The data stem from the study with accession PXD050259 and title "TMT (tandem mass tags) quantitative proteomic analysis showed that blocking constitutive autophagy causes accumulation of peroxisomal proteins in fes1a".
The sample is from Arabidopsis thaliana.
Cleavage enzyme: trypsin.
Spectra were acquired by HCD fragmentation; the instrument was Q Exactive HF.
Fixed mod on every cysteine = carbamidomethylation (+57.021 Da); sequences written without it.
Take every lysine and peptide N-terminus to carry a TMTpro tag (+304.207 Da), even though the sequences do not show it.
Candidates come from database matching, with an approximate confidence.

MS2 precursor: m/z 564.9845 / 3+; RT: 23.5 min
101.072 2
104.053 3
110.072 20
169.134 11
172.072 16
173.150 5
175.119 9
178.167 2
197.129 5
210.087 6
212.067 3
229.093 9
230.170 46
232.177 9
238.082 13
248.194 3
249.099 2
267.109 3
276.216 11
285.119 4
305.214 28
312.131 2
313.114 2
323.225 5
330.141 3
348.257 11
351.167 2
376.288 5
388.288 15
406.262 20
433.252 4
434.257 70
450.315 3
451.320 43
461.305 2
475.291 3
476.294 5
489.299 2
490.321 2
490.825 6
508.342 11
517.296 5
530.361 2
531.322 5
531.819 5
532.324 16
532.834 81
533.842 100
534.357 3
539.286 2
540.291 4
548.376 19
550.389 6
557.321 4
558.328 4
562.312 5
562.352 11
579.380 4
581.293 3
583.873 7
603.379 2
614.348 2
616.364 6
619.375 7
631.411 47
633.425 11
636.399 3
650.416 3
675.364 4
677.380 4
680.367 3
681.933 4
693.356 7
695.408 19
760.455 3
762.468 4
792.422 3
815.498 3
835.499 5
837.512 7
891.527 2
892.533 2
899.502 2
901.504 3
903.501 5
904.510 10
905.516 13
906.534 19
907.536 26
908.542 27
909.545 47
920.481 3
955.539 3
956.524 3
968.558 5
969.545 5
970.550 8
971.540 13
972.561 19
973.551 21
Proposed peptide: EQMVQHQGK [high]
PTMs: only the fixed ones
Molecular formula: C60[13C]14H123N17[15N]4O21S
Monoisotopic mass: 1691.9274 Da
Precursor error: +2.5 ppm
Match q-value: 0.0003
Fragment matches: 434.257 b1; 451.320 y1; 305.214 whole tag; 110.072 imm(H); 406.262 a1; 508.342 y2; 693.356 b3; 619.375 y3-NH3; 562.312 b2; 636.399 y3; 792.422 b4; 104.053 imm(M); 920.481 b5; 101.072 imm(Q)